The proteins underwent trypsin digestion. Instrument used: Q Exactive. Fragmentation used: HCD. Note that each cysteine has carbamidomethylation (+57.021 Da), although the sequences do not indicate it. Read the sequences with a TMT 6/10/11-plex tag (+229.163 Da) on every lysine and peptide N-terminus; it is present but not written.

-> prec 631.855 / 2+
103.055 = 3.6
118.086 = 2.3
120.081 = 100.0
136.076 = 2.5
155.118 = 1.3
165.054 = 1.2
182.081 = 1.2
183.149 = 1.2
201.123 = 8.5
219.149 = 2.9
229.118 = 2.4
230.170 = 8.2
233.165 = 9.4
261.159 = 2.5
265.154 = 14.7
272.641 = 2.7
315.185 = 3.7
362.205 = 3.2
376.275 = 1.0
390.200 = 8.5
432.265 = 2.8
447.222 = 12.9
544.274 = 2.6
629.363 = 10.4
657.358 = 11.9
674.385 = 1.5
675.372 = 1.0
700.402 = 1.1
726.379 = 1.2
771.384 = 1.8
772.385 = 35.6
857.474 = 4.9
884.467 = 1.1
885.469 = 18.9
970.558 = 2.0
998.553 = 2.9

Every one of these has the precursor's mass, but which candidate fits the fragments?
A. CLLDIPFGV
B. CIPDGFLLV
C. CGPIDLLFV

C = CGPIDLLFV.

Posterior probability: 99%
Fragment matches: 118.086 y1 | 120.081 imm F | 201.123 internal-ID-CO | 229.118 internal-ID | 230.170 intact tag | 233.165 internal-LF-CO | 261.159 internal-LF | 265.154 y2 | 362.205 a1 | 390.200 b1 | 447.222 b2 | 544.274 b3 | 629.363 a4 | 657.358 b4 | 772.385 b5 | 857.474 a6 | 885.469 b6 | 970.558 a7 | 998.553 b7